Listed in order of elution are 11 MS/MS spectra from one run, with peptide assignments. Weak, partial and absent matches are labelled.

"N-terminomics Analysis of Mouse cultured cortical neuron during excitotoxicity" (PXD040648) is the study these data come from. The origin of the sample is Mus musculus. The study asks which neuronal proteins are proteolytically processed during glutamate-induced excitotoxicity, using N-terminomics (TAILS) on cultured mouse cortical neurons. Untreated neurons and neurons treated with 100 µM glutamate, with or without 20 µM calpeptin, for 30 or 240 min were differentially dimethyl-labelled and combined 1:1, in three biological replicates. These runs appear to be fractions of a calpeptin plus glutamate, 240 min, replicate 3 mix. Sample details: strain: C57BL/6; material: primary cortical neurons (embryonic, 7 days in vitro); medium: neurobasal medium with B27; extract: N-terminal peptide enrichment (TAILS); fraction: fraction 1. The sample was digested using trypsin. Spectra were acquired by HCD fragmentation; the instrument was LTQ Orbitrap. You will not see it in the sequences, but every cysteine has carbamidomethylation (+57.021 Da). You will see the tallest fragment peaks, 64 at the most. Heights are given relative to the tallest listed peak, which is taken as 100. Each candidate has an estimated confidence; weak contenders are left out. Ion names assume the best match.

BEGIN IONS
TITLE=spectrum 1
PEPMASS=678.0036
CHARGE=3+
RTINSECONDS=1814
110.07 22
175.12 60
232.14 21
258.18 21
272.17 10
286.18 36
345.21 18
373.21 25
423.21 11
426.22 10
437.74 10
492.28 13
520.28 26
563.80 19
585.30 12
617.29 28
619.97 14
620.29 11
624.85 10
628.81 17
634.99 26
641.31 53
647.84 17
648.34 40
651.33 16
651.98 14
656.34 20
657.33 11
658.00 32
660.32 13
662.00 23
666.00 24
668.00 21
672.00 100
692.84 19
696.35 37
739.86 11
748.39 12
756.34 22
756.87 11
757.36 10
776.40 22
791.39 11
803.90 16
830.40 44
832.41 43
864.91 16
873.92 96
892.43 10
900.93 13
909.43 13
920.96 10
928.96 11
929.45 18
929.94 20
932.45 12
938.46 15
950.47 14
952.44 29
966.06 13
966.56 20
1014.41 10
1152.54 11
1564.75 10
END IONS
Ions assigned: -
Suggested sequence: none found

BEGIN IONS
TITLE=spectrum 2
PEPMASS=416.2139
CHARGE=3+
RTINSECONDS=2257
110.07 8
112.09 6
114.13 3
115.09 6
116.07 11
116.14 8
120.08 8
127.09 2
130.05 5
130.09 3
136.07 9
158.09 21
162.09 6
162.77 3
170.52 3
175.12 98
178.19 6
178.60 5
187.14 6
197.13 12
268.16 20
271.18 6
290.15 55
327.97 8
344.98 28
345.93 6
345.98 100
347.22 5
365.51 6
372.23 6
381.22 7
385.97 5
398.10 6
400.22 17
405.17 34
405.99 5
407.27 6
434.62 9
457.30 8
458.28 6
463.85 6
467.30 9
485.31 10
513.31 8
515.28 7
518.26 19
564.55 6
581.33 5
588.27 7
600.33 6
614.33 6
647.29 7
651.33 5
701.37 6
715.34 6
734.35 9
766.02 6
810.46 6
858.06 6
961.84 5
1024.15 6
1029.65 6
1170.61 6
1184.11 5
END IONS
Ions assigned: -
Suggested sequence: none found

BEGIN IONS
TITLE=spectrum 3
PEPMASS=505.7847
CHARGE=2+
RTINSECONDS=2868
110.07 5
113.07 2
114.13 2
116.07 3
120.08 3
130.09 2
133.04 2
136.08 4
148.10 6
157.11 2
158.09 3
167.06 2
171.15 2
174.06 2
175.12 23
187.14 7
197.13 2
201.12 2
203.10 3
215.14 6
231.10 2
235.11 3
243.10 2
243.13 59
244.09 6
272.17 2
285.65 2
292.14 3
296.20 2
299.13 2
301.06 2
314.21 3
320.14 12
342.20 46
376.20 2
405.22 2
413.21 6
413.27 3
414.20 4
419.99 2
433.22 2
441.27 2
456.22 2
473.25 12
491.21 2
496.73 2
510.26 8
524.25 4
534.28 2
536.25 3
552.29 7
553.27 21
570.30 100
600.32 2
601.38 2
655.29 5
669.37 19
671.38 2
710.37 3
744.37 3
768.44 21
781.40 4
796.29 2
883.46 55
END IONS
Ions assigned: -
Suggested sequence: no peptide assigned

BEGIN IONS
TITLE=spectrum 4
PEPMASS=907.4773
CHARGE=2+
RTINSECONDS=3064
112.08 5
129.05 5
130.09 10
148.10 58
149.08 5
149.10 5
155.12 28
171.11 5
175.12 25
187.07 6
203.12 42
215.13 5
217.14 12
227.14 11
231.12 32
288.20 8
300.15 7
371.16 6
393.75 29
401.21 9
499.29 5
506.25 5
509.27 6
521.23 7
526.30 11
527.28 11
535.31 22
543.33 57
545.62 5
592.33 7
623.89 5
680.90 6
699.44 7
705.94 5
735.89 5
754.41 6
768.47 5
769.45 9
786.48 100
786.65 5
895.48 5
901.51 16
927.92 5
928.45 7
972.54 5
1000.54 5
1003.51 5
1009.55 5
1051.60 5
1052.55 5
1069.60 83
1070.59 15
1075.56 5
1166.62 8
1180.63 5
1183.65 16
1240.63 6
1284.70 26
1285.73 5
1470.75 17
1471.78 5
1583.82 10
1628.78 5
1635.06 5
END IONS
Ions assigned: 175.12 is y1; 288.20 is y2; 543.33 is y5; 699.44 is y6; 786.48 is y7; 901.51 is y8; 972.54 is y9; 1069.60 is y10; 535.31 is y10++; 1183.65 is y11; 592.33 is y11++; 1284.70 is y12; 1470.75 is y14; 735.89 is y14++; 1583.82 is y15; 231.12 is b2; 401.21 is b4; 526.30 is y5-NH3; 768.47 is y7-H2O; 769.45 is y7-NH3; 1051.60 is y10-H2O; 1166.62 is y11-NH3; 203.12 is a2; 171.11 is int. LG; 187.07 is int. GE; 300.15 is int. LGE; 371.16 is int. PADS; 527.28 is int. PADSK[Dimethyl]
Suggested sequence: VMLGETNPADSK[Dimethyl]PGTIR
Certainty: highly likely
Elemental formula: C77H132N22O26S; Intensity explained: 64%; Cleavages seen: 13 of 16

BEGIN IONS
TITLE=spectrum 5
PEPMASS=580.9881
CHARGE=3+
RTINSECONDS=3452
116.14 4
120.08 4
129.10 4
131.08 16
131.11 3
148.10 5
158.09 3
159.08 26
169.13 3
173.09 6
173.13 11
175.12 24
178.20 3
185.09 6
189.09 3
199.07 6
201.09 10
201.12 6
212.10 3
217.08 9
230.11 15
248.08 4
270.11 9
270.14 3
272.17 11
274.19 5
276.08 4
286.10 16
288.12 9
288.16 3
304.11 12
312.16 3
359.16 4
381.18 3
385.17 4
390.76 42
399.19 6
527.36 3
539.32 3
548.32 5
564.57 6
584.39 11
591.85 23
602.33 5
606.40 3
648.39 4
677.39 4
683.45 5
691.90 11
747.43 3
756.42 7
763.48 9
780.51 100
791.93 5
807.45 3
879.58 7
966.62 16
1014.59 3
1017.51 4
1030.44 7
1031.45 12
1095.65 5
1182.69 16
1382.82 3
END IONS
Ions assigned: 175.12 is y1; 274.19 is y2; 527.36 is y4; 584.39 is y5; 683.45 is y6; 780.51 is y7; 390.76 is y7++; 879.58 is y8; 966.62 is y9; 1095.65 is y10; 548.32 is y10++; 1182.69 is y11; 591.85 is y11++; 648.39 is y12++; 1382.82 is y13; 691.90 is y13++; 756.42 is y14++; 159.08 is b2; 230.11 is b3; 359.16 is b4; 158.09 is y1-NH3; 763.48 is y7-NH3; 539.32 is y10-H2O++; 747.43 is y14-H2O++; 212.10 is b3-H2O; 131.08 is a2; 173.09 is int. AE-CO; 173.13 is int. SI-CO; 189.09 is int. ES-CO; 199.07 is int. ES-H2O; 201.09 is int. AE; 201.12 is int. SI; 217.08 is int. ES; 270.11 is int. AES-H2O; 270.14 is int. SIS-H2O; 286.10 is int. SES-H2O; 288.12 is int. AES; 288.16 is int. SIS; 304.11 is int. SES; 606.40 is int. PVGPK[Dimethyl]V
Suggested sequence: SAAESISESVPVGPK[Dimethyl]VR
Certainty: highly likely
Elemental formula: C75H129N21O26; Intensity explained: 81%; Cleavages seen: 14 of 16

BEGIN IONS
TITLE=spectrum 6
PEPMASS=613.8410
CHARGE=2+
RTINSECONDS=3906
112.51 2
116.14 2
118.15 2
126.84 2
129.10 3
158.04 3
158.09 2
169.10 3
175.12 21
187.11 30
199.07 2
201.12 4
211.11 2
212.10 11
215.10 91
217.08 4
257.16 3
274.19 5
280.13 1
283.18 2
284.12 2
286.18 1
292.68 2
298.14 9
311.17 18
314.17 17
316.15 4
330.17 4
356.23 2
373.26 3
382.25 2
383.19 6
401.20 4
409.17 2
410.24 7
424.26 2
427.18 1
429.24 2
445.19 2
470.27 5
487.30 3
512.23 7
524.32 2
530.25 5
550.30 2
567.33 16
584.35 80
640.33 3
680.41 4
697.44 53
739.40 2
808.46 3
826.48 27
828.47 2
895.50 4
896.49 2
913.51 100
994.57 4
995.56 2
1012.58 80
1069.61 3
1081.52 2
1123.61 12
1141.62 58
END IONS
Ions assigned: 175.12 is y1; 274.19 is y2; 373.26 is y3; 487.30 is y4; 584.35 is y5; 292.68 is y5++; 697.44 is y6; 826.48 is y7; 913.51 is y8; 1012.58 is y9; 215.10 is b2; 314.17 is b3; 401.20 is b4; 530.25 is b5; 158.09 is y1-NH3; 257.16 is y2-NH3; 356.23 is y3-NH3; 470.27 is y4-NH3; 567.33 is y5-NH3; 680.41 is y6-NH3; 808.46 is y7-H2O; 895.50 is y8-H2O; 896.49 is y8-NH3; 994.57 is y9-H2O; 995.56 is y9-NH3; 383.19 is b4-H2O; 512.23 is b5-H2O; 187.11 is a2; 286.18 is a3; 199.07 is int. SE-H2O; 212.10 is int. PN; 217.08 is int. SE; 298.14 is int. VSE-H2O; 311.17 is int. PNV; 316.15 is int. VSE; 330.17 is int. E[Methyl]VS; 410.24 is int. PNVV; 424.26 is int. LPNV
Suggested sequence: AE[Methyl]VSELPNVVR
Certainty: more likely than not

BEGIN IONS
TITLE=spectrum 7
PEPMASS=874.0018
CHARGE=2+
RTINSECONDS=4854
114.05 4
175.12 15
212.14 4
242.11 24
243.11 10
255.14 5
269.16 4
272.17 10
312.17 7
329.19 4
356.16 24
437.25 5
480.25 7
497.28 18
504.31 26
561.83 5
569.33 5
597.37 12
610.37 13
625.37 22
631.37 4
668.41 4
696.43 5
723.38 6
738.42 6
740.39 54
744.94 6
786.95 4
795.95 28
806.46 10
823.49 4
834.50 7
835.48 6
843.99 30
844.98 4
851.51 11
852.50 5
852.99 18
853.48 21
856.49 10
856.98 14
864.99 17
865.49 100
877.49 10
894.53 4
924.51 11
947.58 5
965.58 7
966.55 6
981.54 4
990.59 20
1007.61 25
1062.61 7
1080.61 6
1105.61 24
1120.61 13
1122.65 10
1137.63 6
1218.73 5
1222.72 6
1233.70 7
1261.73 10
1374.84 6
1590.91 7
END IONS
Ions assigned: 175.12 is y1; 272.17 is y2; 329.19 is y3; 497.28 is y5; 610.37 is y6; 823.49 is y8; 894.53 is y9; 1007.61 is y10; 504.31 is y10++; 1122.65 is y11; 561.83 is y11++; 625.37 is b5; 740.39 is b6; 853.48 is b7; 924.51 is b8; 981.54 is b9; 1137.63 is b10; 569.33 is b10++; 738.42 is b14++; 786.95 is b15++; 255.14 is y2-NH3; 312.17 is y3-NH3; 480.25 is y5-NH3; 806.46 is y8-NH3; 877.49 is y9-NH3; 990.59 is y10-NH3; 1105.61 is y11-NH3; 723.38 is b6-NH3; 835.48 is b7-H2O; 1120.61 is b10-NH3; 1233.70 is b11-NH3; 597.37 is a5; 864.99 is precursor-H2O++; 865.49 is precursor-NH3++; 243.11 is int. QN
Suggested sequence: AQNLK[Butyryl]DLAGRLPAGPR
Certainty: highly likely
Elemental formula: C76H131N25O22; Intensity explained: 65%; Cleavages seen: 10 of 15

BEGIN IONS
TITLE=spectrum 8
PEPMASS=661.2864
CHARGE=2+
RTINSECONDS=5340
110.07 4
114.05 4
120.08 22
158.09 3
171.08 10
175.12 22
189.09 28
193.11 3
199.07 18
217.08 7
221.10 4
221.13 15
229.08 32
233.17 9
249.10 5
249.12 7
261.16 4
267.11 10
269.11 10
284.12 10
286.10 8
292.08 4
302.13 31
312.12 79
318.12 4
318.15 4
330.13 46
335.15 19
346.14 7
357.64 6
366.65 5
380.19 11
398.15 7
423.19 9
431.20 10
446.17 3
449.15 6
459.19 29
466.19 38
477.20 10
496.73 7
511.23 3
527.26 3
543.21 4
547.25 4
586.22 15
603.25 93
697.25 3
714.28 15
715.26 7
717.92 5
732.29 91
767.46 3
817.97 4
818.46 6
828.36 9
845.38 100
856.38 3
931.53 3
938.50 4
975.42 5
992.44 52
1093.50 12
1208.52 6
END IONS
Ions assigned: -
Suggested sequence: unknown

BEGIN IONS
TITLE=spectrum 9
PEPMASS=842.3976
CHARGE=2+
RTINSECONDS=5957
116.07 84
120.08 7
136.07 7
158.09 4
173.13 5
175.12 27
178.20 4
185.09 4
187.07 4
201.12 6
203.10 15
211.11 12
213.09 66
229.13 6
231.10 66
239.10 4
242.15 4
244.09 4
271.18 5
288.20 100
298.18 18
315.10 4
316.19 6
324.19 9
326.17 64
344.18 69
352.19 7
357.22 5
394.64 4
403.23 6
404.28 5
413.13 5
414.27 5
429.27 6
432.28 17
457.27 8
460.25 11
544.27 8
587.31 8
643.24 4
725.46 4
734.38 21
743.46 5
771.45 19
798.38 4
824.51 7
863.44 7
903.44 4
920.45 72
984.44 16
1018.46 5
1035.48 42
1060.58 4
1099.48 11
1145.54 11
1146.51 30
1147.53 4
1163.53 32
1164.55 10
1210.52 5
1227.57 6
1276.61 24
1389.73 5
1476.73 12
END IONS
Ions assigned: 175.12 is y1; 288.20 is y2; 403.23 is y3; 798.38 is y6; 984.44 is y8; 1099.48 is y9; 231.10 is b2; 344.18 is b3; 457.27 is b4; 158.09 is y1-NH3; 271.18 is y2-NH3; 587.31 is y5-CH4SO; 734.38 is y6-CH4SO; 920.45 is y8-CH4SO; 1035.48 is y9-CH4SO; 1163.53 is y10-CH4SO; 1276.61 is y11-CH4SO; 1476.73 is y13-CH4SO; 213.09 is b2-H2O; 326.17 is b3-H2O; 116.07 is a1; 203.10 is a2; 316.19 is a3; 429.27 is a4; 173.13 is int. SL-CO; 187.07 is int. GE; 201.12 is int. SL; 242.15 is int. LQ; 244.09 is int. QD; 120.08 is imm F
Suggested sequence: [Dimethyl]-DSLLQDGEFTM[Oxidation]DLR
Certainty: highly likely
Elemental formula: C71H114N18O27S; Intensity explained: 75%; Cleavages seen: 9 of 13

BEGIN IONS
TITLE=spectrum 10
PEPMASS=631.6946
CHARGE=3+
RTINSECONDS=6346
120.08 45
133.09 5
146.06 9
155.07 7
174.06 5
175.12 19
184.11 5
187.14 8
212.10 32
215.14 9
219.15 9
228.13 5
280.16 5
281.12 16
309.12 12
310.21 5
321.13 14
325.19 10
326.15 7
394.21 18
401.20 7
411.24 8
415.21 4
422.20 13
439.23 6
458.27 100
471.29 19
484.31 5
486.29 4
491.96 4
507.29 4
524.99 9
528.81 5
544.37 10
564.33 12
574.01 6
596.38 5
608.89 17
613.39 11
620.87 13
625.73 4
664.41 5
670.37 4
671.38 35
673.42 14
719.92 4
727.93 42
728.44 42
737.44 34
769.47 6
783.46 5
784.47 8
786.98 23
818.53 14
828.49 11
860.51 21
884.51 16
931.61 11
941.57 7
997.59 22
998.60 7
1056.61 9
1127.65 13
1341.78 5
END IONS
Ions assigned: 175.12 is y1; 458.27 is y4; 828.49 is y7; 941.57 is y8; 471.29 is y8++; 1056.61 is y9; 528.81 is y9++; 1127.65 is y10; 564.33 is y10++; 620.87 is y11++; 1341.78 is y12; 727.93 is y13++; 784.47 is y14++; 212.10 is b3; 326.15 is b4; 439.23 is b5; 309.12 is b4-NH3; 422.20 is b5-NH3; 184.11 is a3; 411.24 is a5; 187.14 is int. IT-CO; 215.14 is int. IT; 228.13 is int. NI; 325.19 is int. PNI; 401.20 is int. TLAD; 484.31 is int. DIVK[Dimethyl]; 728.44 is y13++ 13C
Suggested sequence: GGPNIITLADIVK[Dimethyl]DPVSR
Certainty: highly likely
Elemental formula: C84H145N23O26; Intensity explained: 50%; Cleavages seen: 11 of 17

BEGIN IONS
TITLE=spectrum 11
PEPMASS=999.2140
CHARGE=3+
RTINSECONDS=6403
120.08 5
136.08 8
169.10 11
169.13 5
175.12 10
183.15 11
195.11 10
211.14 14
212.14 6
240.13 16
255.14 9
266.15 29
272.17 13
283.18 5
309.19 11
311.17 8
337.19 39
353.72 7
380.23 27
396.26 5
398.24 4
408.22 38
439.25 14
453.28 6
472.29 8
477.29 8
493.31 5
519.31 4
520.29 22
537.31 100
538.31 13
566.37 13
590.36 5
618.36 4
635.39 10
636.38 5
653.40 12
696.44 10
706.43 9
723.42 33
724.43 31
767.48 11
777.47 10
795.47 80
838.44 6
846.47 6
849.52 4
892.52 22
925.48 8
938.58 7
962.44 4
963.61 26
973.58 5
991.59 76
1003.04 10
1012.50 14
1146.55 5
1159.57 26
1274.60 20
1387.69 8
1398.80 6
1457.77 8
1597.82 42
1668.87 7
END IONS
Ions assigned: 175.12 is y1; 272.17 is y2; 537.31 is y5; 636.38 is y6; 723.42 is y7; 838.44 is y8; 925.48 is y9; 1012.50 is y10; 1159.57 is y11; 1274.60 is y12; 1387.69 is y13; 1597.82 is y15; 1668.87 is y16; 396.26 is b4; 453.28 is b5; 566.37 is b6; 653.40 is b7; 724.43 is b8; 795.47 is b9; 398.24 is b9++; 892.52 is b10; 991.59 is b11; 1398.80 is b16; 255.14 is y2-NH3; 520.29 is y5-NH3; 635.39 is b7-H2O; 706.43 is b8-H2O; 353.72 is b8-H2O++; 777.47 is b9-H2O; 973.58 is b11-H2O; 696.44 is a8; 767.48 is a9; 169.10 is int. PA; 183.15 is int. PL-CO; 195.11 is int. PP; 211.14 is int. PL; 240.13 is int. PAA; 266.15 is int. PPA; 311.17 is int. PAAA; 337.19 is int. PPAA; 408.22 is int. PPAAA; 439.25 is int. PLLD; 120.08 is imm F
Suggested sequence: K[Dimethyl]PAAGLSAAPVPPAAAPLLDFSSDSVPPAPR
Certainty: more likely than not
Other contenders: [Dimethyl]-KPAAGLSAAPVPPAAAPLLDFSSDSVPPAPR (less likely)